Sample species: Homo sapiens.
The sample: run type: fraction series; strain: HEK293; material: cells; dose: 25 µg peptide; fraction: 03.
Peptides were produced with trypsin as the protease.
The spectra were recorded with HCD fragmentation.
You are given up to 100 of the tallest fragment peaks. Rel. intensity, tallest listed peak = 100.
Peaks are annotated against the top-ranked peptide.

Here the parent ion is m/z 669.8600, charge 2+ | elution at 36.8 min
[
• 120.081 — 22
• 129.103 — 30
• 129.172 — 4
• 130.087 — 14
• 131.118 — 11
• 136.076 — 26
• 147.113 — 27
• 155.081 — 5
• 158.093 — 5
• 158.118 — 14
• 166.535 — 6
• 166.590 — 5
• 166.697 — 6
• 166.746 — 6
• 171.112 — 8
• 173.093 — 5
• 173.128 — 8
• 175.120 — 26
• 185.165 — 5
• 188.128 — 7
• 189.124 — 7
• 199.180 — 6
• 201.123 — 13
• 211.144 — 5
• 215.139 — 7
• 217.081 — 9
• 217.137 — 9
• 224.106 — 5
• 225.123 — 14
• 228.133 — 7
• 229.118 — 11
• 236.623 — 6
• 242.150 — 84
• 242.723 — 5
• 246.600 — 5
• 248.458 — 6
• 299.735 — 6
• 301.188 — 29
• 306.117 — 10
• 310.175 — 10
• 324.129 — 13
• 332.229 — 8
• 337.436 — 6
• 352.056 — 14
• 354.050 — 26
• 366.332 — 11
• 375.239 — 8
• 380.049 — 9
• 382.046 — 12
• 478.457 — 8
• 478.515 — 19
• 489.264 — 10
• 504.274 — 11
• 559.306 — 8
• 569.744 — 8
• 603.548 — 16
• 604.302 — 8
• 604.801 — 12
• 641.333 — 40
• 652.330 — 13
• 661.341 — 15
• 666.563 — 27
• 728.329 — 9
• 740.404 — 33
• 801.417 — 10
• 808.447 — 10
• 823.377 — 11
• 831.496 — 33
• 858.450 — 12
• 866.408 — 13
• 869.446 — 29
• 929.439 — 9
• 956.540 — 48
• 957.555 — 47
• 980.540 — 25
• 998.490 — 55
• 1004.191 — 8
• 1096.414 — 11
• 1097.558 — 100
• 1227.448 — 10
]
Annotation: 1097.558 = y9, 242.150 = b2, 998.490 = y8, 641.333 = y5, 740.404 = y6, 869.446 = y7, 175.120 = y1, 661.341 = parent-NH3++, 225.123 = b2-NH3, 604.801 = y10-NH3++, 504.274 = y4, 604.302 = y10-H2O++, 375.239 = y3, 158.093 = y1-NH3
Call: LQVEEVHQ[Deamidated]LSR (confidence 99%)
Mods: deamidation on Q8
Formula: C57H95N17O20
Bond coverage: 8 of 10
Protein match: Diablo IAP-binding mitochondrial protein (DIABLO, Q9NR28)
Location: 192-202
Observed mass: 1337.705 Da
Residues whose order the peaks leave open: L1-Q2, L9-S10